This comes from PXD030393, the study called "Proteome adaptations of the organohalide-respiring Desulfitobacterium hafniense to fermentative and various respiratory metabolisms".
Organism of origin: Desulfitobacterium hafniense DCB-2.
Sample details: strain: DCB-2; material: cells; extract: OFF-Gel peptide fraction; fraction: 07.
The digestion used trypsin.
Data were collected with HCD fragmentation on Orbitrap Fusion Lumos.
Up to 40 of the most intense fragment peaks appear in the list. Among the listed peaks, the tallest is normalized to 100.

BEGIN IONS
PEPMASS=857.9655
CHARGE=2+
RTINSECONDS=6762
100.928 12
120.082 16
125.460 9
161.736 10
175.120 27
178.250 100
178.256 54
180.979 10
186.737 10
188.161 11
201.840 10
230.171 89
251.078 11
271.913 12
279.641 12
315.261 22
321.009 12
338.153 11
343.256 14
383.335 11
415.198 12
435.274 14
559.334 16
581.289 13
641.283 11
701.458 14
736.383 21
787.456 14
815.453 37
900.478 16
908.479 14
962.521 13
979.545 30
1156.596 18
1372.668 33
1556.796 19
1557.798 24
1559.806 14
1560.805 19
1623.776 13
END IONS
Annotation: 120.08 imm(F), 175.12 y1, 230.17 intact tag, 315.26 a1, 343.26 b1, 435.27 y3, 559.33 b3, 736.38 y5-NH3, 787.46 a5, 815.45 b5, 900.48 y6, 962.52 b6, 1156.60 y8, 1372.67 y10
Candidates:
1. (tmt)-ISEQQFW(kyn)QIFR, probable
PTMs: a TMT 6/10/11-plex tag on the N-terminus and oxidation to kynurenine on W7
Error: +7.2 ppm
Backbone bonds with an ion: 6 of 10
Protein match: Uncharacterized protein (Dhaf_3033, B8FZZ5)
Location: 61-71
Species: Desulfitobacterium hafniense